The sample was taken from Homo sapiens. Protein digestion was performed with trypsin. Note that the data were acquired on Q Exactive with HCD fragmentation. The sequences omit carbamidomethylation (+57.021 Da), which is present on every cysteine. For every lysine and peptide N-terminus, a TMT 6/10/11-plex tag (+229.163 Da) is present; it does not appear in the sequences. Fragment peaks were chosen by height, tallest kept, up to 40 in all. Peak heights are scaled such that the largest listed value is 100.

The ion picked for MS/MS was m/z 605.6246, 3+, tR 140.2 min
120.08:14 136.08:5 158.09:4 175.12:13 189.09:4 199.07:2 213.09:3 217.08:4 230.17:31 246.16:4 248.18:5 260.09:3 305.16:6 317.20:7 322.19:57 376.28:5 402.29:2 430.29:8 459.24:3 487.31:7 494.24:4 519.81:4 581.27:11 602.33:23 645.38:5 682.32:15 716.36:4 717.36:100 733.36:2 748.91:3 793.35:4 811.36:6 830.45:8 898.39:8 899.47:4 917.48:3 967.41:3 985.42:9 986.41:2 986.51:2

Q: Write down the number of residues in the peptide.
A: The peptide is 15 residues long.

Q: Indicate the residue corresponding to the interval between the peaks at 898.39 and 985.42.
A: The residue matching the gap of 87.03 is serine (S), residue mass 87.03.

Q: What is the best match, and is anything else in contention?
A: SLGDDISSETSGDFR
Match probability: 99%

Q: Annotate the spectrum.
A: y1 175.12, y2 322.19, y4 494.24, y5 581.27, y6 682.32, y7 811.36, y8 898.39, y9 985.42, b1 317.20, b2 430.29, b3 487.31, b4 602.33, b5 717.36, b6 830.45, b7 917.48, y1-NH3 158.09, y2-NH3 305.16, y7-H2O 793.35, y9-H2O 967.41, b7-H2O 899.47, a2 402.29, int. TS 189.09, int. SE-H2O 199.07, int. SE 217.08, int. SGD 260.09, imm F 120.08, tag ion 230.17

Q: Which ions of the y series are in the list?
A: y1, y2, y4, y5, y6, y7, y8 and y9.

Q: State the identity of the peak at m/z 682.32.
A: The m/z 682.32 peak is y6, meaning the last 6 residues (TSGDFR), charge 1+.

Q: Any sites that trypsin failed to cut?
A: Count: 0.